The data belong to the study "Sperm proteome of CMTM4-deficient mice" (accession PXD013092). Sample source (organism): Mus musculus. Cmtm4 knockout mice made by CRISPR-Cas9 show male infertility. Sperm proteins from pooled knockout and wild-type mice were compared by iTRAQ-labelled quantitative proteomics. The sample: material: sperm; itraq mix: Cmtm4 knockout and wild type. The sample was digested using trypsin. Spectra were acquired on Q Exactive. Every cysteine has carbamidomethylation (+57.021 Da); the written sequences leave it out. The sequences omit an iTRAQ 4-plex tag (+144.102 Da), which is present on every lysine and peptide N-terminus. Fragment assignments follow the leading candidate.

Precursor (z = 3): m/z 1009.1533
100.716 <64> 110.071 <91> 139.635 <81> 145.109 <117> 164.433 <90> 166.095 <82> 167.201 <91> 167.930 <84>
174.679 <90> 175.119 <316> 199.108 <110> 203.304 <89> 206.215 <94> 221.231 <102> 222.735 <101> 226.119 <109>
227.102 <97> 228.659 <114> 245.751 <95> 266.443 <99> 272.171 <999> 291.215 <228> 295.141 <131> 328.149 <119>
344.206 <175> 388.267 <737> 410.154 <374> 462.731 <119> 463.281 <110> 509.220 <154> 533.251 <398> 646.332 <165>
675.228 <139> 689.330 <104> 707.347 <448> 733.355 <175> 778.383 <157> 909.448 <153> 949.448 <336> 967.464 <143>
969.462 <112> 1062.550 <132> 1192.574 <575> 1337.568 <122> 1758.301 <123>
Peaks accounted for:
ion	m/z
y10	1192.574
b5	707.347
y4	533.251
b8	949.448
y1	175.119
b2	344.206
y5	646.332
b6	778.383
y8	967.464
int PET	328.149
whole tag	145.109
a3	463.281
b5-H2O	689.330
Possible identities: {"AQFTDAGNLEPETSLDPQSFSLPTCR": "90%"}
Mass error: +4.1 ppm
Cleavages seen: 9 of 25
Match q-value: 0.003
Protein's organism: Mus musculus
Precursor neutral mass: 3024.438 Da
Residues whose order the peaks leave open: A1-Q2, F3-D5, G7-N8, L9-D16, P17-Q18, S19-S21, P23-C25